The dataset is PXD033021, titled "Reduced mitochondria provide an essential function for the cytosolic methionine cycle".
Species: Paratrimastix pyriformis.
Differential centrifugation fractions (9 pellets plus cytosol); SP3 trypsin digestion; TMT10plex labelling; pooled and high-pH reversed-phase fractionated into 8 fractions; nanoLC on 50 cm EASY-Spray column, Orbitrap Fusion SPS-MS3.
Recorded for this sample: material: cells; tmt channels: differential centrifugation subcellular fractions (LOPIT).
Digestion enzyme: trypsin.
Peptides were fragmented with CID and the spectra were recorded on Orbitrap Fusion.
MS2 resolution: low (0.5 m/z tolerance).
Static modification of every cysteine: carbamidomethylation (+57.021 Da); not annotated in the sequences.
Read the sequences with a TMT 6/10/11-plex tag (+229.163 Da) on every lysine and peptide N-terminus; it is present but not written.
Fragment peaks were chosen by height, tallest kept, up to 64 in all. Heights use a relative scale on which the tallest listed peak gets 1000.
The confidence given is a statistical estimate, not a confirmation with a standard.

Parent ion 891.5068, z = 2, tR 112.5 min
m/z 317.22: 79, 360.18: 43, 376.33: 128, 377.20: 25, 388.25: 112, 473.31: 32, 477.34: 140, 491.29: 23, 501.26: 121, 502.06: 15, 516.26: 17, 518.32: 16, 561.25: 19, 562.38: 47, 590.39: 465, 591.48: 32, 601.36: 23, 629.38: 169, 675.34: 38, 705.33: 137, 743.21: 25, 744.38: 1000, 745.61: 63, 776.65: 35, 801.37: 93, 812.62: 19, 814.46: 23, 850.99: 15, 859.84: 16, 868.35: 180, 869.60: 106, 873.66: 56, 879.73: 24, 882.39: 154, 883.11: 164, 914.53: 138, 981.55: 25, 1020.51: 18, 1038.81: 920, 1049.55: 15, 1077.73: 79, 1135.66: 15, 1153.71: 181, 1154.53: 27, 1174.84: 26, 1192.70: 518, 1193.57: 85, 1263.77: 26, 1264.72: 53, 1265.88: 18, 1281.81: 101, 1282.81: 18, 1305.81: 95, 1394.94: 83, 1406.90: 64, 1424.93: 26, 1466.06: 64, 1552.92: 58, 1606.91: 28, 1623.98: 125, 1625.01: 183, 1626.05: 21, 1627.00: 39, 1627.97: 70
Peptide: SALQDGLYDITK - confident, 99%
Formula: C74[13C]8H134N16[15N]2O25
Calculated mass: 1780.9977 Da
Matched intensity: 80%
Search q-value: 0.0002
Protein match: Nucleoporin protein Ndc1-Nup (PAPYR_6953, A0ABQ8UEA3)
Observed mass: 1780.999 Da
Stretches of unproven order: none
Fragment annotation: 317.22 b1, 360.18 a2, 376.33 y1, 377.20 y1 M+1, 388.25 b2, 473.31 a3, 477.34 y2, 491.29 y6++, 501.26 b3, 590.39 y3, 591.48 y3 M+1, 601.36 a4, 629.38 b4, 705.33 y4, 744.38 b5, 801.37 b6, 868.35 y5, 882.39 p-H2O++, 914.53 b7, 981.55 y6, 1038.81 y7, 1077.73 b8, 1135.66 y8-H2O, 1153.71 y8, 1154.53 y8 M+1, 1192.70 b9, 1193.57 b9 M+1, 1263.77 y9-H2O, 1264.72 y9-NH3, 1265.88 y9-NH3 M+1, 1281.81 y9, 1282.81 y9 M+1, 1305.81 b10, 1394.94 y10, 1406.90 b11